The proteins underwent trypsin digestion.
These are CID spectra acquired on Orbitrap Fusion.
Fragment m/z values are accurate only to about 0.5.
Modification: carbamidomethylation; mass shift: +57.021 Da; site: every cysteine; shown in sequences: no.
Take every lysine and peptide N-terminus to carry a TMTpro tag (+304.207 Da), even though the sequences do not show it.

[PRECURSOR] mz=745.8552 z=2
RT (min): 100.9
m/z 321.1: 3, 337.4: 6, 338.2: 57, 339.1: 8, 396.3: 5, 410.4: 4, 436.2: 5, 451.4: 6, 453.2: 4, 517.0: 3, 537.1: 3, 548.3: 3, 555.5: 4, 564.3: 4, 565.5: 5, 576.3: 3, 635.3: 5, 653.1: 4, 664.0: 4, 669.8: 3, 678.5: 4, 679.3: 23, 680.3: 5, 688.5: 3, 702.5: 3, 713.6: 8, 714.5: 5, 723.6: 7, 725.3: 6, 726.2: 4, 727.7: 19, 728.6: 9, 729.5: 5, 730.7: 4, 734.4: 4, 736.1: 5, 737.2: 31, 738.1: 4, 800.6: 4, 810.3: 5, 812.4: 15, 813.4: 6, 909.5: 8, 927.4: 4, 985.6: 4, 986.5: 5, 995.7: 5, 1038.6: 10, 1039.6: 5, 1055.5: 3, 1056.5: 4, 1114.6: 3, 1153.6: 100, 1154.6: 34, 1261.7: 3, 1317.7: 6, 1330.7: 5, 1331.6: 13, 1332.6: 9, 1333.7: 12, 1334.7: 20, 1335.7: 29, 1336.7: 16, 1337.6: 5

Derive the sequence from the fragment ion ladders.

Since the precursor at m/z 745.8552 has charge 2+, its neutral mass is 1489.696 Da.

y ladder (C-terminus first), start = water + proton (19.018):
y2 338.2: +319.2 = a gap that could be R + Y
y3 453.2: +115.0 = D
y? 812.4: +359.2 = an unassigned stretch
y? 927.4: +115.0 = D
y? 1055.5: +128.1 = Q
From the last y ion to the intact peptide (MH+): 435.2 = M with the terminal +304.21

b ions in order from the N-terminus, measured from a proton (1.007):
b? 679.3: +678.3 = an unassigned stretch
b? 810.3: +131.0 = M
b? 909.5: +99.2 = V
b? 1038.6: +129.1 = E
b? 1153.6: +115.0 = D
Last b ion to MH+ minus water: 319.1 = a gap that could be R + Y

From these steps alone: MQDMVED(319.2 Da).

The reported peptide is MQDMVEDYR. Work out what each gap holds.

YR weighs 319.164, for the gap of 319.2.
Total: 1489.687 Da calculated, 1489.696 Da from the precursor.

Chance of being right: 99%
Peaks accounted for: 1153.6 is b7 | 338.2 is y2 | 1154.6 is b7 13C | 737.2 is parent-H2O^2 | 679.3 is b3 | 812.4 is y6 | 1038.6 is b6 | 909.5 is b5 | 813.4 is y6 13C | 810.3 is b4 | 680.3 is b3 13C | 1039.6 is b6 13C | 453.2 is y3 | 927.4 is y7 | 1055.5 is y8 | 321.1 is y2-NH3